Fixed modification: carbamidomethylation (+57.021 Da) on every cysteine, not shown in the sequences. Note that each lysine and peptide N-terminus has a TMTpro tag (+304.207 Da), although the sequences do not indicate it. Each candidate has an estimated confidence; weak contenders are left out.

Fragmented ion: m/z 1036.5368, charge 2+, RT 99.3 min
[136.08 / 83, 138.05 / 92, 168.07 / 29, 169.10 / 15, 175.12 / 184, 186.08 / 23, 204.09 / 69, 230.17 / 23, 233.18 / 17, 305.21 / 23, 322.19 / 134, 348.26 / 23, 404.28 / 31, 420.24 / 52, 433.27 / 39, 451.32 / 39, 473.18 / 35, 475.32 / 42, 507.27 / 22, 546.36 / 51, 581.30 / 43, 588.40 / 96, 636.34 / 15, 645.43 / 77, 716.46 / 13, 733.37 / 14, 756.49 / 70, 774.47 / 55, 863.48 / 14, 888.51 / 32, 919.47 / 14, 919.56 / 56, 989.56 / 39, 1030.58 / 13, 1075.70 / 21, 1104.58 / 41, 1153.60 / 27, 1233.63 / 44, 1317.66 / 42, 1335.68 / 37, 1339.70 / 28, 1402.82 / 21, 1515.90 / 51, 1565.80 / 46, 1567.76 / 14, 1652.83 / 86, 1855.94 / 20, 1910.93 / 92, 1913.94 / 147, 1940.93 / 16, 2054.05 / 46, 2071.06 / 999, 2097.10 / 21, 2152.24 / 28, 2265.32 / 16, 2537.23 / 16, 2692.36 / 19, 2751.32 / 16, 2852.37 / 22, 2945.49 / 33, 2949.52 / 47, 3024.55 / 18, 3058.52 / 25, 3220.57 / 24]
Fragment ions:
mz,ion
175.12,y1 +R
1153.60,y10
1339.70,y12 +SV
1565.80,y14 +PE
1652.83,y15 +S
420.24,b1 +D
507.27,b2 +S
733.37,b4 +PE
919.47,b6 +SV
136.08,imm(Y)
305.21,tag ion
Assignment: DSPESVTQMLAAYLSR
Est. probability: 0.90
Modified residues: only the fixed ones | Elemental formula: C83[13C]7H147N21[15N]2O30S | Calculated mass: 2071.0580 Da | Precursor error: +0.5 ppm | Matched intensity: 16% | Bond coverage: 5 of 15 | Protein: Rho GTPase activating protein 32 (Arhgap32, A0ABK0LN08) | Residues: 231-246 | Organism: Rattus norvegicus | Precursor neutral mass: 2071.059 Da | Order not fixed by the main ion series: P3-E4, S5-V6, T7-S15

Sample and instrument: Sample species: Rattus norvegicus. Conditions of this sample: material: hippocampus; time: aged (70 weeks old at start); tmt mix: ethanol gavage and water gavage rats; fraction: 10. The digesting enzyme was trypsin. The mass spectrometer used for acquisition was Q Exactive HF.